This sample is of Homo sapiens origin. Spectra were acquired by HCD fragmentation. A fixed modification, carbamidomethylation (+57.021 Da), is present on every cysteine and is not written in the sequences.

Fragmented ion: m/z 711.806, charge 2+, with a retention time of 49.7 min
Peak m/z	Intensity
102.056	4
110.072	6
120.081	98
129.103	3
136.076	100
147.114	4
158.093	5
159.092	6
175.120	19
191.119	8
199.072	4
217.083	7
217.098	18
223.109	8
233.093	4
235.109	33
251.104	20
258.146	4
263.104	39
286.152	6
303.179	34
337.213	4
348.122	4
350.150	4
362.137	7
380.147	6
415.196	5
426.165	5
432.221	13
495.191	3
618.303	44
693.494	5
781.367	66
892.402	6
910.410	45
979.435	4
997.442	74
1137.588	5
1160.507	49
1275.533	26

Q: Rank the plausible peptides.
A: FDYSEYWEGAR, 99%

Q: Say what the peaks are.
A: 102.056 = immonium E, 120.081 = immonium F, 136.076 = immonium Y, 158.093 = y1-NH3, 159.092 = immonium W, 175.120 = y1, 199.072 = internal SE-H2O, 217.083 = internal SE, 223.109 = internal YS-CO, 233.093 = internal YS-H2O, 235.109 = a2, 251.104 = internal YS, 263.104 = b2, 286.152 = y3-NH3, 303.179 = y3, 350.150 = internal YW, 362.137 = internal YSE-H2O, 380.147 = internal YSE, 415.196 = y4-NH3, 426.165 = b3, 432.221 = y4, 495.191 = b4-H2O, 618.303 = y5, 781.367 = y6, 892.402 = y7-H2O, 910.410 = y7, 979.435 = y8-H2O, 997.442 = y8, 1160.507 = y9, 1275.533 = y10

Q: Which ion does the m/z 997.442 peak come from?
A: Peak m/z 997.442 -> y8: the last 8 residues (SEYWEGAR), charge 1+.